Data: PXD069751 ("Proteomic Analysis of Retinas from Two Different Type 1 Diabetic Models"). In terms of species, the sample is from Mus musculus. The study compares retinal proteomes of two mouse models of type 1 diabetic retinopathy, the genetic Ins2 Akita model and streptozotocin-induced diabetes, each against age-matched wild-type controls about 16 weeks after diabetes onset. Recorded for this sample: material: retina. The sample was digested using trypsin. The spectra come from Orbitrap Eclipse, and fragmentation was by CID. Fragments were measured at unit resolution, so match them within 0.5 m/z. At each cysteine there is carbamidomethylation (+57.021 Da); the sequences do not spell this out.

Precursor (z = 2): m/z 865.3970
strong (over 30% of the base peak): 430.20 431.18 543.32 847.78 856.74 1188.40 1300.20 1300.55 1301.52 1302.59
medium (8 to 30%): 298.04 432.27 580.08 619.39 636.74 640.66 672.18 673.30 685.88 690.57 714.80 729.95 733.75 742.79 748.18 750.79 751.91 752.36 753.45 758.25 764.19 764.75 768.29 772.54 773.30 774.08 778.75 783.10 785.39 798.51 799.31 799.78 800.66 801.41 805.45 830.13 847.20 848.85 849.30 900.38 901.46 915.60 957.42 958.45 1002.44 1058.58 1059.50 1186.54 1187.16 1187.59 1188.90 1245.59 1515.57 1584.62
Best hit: QADVADQQTTELPAEN
Assignment confidence: 90%
Lower-ranked matches: none found
Modified residues: none | Monoisotopic mass: 1728.7802 Da | Intensity explained: 35% | Source protein: Non-histone chromosomal protein HMG-14 (Hmgn1, P18608) | Location: 62-77 | Taxon: Mus musculus | Precursor neutral mass: 1728.779 Da | Cleavage: one end was not made by the enzyme | Residues the ladder does not order: Q1-A5, D6-Q7, Q8-T9, P13-N16
Labelled peaks: 430.20 y4 | 856.74 p-H2O++ | 1300.55 b12 | 543.32 y5 | 431.18 y4 isotope | 957.42 b9 | 1187.59 b11 | 1002.44 y9 | 298.04 b3-NH3 | 672.18 y6 | 1058.58 b10 | 1245.59 y11 | 1059.50 b10 isotope | 958.45 b9 isotope | 1584.62 y15-NH3